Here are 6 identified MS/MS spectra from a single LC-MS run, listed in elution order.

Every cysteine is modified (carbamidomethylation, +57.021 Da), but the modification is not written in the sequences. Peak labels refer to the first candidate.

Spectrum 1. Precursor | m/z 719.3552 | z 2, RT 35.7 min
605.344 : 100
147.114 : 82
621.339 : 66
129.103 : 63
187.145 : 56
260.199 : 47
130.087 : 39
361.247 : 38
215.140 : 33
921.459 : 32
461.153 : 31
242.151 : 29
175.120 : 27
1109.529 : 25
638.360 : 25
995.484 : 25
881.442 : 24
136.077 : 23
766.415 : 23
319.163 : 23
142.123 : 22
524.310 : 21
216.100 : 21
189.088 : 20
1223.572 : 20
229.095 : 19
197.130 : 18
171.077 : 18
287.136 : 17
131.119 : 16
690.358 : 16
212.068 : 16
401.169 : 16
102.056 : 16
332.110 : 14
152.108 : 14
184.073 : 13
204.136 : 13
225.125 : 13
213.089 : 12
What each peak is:
ion	m/z
y1-H2O	129.103
y1-NH3	130.087
immonium Y	136.077
y1	147.114
a2	187.145
b2-H2O	197.130
b2	215.140
int. TN	216.100
int. NN	229.095
y2	260.199
y3	361.247
y4	524.310
y5	638.360
y6	766.415
y7	881.442
y8	995.484
y9	1109.529
y10	1223.572
Interpretation: LTNNNDQNYTIK (prob. 99%)
Chemical formula: C60H96N18O23; Calculated monoisotopic mass: 1436.6896 Da; Precursor mass error: +4.4 ppm; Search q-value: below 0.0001

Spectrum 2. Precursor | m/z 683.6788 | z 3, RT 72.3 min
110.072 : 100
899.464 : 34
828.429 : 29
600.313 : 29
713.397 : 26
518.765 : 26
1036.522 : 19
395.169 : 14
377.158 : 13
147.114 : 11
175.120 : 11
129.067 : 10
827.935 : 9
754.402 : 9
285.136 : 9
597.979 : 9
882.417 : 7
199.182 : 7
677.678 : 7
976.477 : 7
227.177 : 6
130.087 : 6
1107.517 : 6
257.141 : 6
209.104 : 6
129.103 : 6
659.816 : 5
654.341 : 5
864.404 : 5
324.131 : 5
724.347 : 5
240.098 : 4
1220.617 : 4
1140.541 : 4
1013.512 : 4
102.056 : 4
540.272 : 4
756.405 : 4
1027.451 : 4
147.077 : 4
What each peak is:
ion	m/z
a1	102.056
immonium H	110.072
y1	175.120
int. HA	209.104
b2-H2O	240.098
int. HF-CO	257.141
int. HF	285.136
int. HAD	324.131
b3-H2O	377.158
b3	395.169
y9 2+	518.765
y16 3+	597.979
y5	600.313
y12 2+	654.341
b12-H2O 2+	659.816
prec-H2O 3+	677.678
y6	713.397
b6-H2O	724.347
y14 2+	754.402
y15 2+	827.935
y7	828.429
b8-H2O	882.417
y8	899.464
b9	1013.512
y9	1036.522
Interpretation: EQHFTVSAIHADLPQAER (prob. 99%)
Chemical formula: C89H137N27O29; Calculated monoisotopic mass: 2048.0076 Da; Precursor mass error: +3.4 ppm; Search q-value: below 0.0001

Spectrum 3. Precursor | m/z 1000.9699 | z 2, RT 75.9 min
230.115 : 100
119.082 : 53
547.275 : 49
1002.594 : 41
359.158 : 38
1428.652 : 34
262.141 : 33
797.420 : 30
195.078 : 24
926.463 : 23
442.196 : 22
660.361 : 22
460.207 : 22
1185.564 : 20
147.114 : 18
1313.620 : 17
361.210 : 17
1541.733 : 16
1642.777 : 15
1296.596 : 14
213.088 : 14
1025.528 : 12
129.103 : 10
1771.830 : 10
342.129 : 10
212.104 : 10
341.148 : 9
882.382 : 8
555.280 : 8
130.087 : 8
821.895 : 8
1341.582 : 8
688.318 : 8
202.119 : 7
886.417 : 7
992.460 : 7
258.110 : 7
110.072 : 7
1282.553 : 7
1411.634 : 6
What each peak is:
ion	m/z
immonium H	110.072
y1-H2O	129.103
y1-NH3	130.087
y1	147.114
a2	202.119
b2-H2O	212.104
b2-NH3	213.088
b2	230.115
int. QE	258.110
y2	262.141
b3-H2O	341.148
b3-NH3	342.129
b3	359.158
y3	361.210
b4-H2O	442.196
b4	460.207
y5	547.275
b5-H2O	555.280
y6	660.361
b6	688.318
y7	797.420
y14 2+	821.895
y15 2+	886.417
y8	926.463
prec-NH3 2+	992.460
y9	1025.528
y10	1185.564
y11-NH3	1296.596
y11	1313.620
b11	1341.582
y12-NH3	1411.634
y12	1428.652
y13	1541.733
y14	1642.777
y15	1771.830
Interpretation: TQETLDQCVEHIGEVDK (prob. 99%)
Chemical formula: C82H133N23O33S; Calculated monoisotopic mass: 1999.9157 Da; Precursor mass error: +4.8 ppm; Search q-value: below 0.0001

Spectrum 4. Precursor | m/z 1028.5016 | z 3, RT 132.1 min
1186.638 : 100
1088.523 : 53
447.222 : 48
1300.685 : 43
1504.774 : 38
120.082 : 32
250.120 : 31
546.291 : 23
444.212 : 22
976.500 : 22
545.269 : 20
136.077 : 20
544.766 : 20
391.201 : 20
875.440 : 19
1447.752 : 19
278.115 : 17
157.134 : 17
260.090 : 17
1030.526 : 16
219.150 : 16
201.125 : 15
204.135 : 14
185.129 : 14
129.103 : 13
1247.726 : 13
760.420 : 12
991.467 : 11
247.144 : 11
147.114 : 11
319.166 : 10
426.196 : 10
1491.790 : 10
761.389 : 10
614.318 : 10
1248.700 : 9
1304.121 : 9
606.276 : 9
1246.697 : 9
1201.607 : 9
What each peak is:
ion	m/z
immonium F	120.082
immonium Y	136.077
a2	250.120
b2	278.115
y5 2+	319.166
b3	391.201
y9 2+	544.766
y9 2+ isotope	545.269
y8	991.467
y9	1088.523
y10	1201.607
y11	1300.685
Interpretation: NYLSPEQIEGHIESEGVLPPQEMSPFR (prob. 90%)
Chemical formula: C136H207N35O45S; Calculated monoisotopic mass: 3082.4706 Da; Precursor mass error: +4.0 ppm; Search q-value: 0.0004

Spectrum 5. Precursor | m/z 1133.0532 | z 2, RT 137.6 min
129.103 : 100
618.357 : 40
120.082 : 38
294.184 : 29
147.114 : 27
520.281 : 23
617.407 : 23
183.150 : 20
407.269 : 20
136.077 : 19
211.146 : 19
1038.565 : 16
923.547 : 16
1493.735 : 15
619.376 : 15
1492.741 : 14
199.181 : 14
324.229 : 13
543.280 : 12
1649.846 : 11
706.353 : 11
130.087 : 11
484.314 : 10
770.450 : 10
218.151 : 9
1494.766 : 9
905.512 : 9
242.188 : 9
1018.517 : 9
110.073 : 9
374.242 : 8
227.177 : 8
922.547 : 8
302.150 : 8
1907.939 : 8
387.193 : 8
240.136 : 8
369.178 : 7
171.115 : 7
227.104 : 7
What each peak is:
ion	m/z
immonium F	120.082
y1-H2O	129.103
y1-NH3	130.087
y1	147.114
b2	171.115
y2	218.151
int. PFG	302.150
y4	374.242
y6	618.357
y9	905.512
Interpretation: VANEFEQEIDNASSLPFGVAK (prob. 90%)
Chemical formula: C100H153N25O35; Calculated monoisotopic mass: 2264.0961 Da; Precursor mass error: -1.9 ppm; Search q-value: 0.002

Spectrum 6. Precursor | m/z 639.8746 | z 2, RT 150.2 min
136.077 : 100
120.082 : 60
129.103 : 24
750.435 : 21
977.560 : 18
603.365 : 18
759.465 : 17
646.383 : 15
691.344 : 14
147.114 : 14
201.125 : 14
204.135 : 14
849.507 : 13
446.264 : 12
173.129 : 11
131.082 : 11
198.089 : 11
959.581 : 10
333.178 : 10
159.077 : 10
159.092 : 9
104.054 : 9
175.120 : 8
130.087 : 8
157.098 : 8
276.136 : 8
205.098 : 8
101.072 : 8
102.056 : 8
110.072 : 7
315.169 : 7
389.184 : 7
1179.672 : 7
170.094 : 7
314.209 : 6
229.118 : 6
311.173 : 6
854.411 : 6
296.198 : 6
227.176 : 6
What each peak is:
ion	m/z
immonium E	102.056
a2	129.103
y1-NH3	130.087
immonium Y	136.077
y1	147.114
b2	157.098
int. SI-CO	173.129
int. SI	201.125
y2	204.135
int. IL	227.176
int. SIL-H2O	296.198
int. SIL	314.209
y3-H2O	315.169
y3	333.178
b4-H2O	389.184
y4	446.264
y6	646.383
y7	759.465
y9	959.581
y11	1179.672
Interpretation: VGYSILSILEGK (prob. 99%)
Chemical formula: C59H99N13O18; Calculated monoisotopic mass: 1277.7231 Da; Precursor mass error: +9.0 ppm; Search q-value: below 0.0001

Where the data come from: The sample comes from Candida albicans. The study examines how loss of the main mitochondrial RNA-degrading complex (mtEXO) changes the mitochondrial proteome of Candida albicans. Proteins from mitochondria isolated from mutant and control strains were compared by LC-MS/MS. Conditions of this sample: material: isolated mitochondria; extract: FASP trypsin digest. The proteins had been digested by trypsin. Which instrument and fragmentation? LTQ Orbitrap Elite and HCD.